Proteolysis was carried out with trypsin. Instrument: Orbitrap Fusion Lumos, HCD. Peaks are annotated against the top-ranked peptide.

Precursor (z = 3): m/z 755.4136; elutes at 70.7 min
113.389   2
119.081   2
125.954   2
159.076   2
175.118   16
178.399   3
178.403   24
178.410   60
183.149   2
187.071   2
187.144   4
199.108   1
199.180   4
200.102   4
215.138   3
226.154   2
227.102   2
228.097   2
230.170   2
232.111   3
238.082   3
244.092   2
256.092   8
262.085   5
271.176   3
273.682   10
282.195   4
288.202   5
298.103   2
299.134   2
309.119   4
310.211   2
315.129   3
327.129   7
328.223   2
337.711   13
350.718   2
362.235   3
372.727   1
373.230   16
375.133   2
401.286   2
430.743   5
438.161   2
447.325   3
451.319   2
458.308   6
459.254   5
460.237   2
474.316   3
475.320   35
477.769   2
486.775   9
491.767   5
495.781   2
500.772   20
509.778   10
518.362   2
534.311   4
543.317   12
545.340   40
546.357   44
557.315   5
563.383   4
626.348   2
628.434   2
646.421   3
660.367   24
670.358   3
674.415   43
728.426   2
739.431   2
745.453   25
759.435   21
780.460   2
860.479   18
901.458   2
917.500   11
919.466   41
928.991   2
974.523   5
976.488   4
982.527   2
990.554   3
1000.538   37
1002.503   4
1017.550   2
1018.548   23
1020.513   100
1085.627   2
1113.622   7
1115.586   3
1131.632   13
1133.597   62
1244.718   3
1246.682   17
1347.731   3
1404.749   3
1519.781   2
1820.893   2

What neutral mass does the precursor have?
2263.219 Da, obtained as 3 × (m/z − 1.00728).

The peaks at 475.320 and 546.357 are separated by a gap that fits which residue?
The gap amounts to 71.037; the matching residue is alanine (A) at residue mass 71.037.

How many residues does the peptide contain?
Peptide length = 19 residues.

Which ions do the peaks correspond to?
175.118 (y1+), 288.202 (y2+), 401.286 (y3+), 458.308 (y4+), 545.340 (y5+), 660.367 (y6+), 759.435 (y7+), 919.466 (y8+), 460.237 (y8++), 1020.513 (y9+), 1133.597 (y10+), 1246.682 (y11+), 1347.731 (y12+), 1404.749 (y13+), 1519.781 (y14+), 362.235 (b1+), 475.320 (b2+), 546.357 (b3+), 674.415 (b4+), 745.453 (b5+), 860.479 (b6+), 917.500 (b7+), 1018.548 (b8+), 1131.632 (b9+), 1244.718 (b10+), 271.176 (y2-NH3+), 901.458 (y8-H2O+), 1002.503 (y9-H2O+), 1115.586 (y10-H2O+), 728.426 (b5-NH3+), 1000.538 (b8-H2O+), 1113.622 (b9-H2O+), 447.325 (a2+), 518.362 (a3+), 646.421 (a4+), 990.554 (a8+), 159.076 (int(GT)), 187.071 (int(AD)), 187.144 (int(TL-CO)), 200.102 (int(AQ)), 215.138 (int(TL)), 244.092 (int(ADG)), 262.085 (int(TC[Carbamidomethyl])), 310.211 (int(TLI-H2O)), 315.129 (int(QAD)), 328.223 (int(TLI)), 375.133 (int(C[Carbamidomethyl]VD))

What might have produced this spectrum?
[TMTpro]-GLAQADGTLITC[Carbamidomethyl]VDSGILR [0.99]

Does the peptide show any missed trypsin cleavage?
The peptide contains none.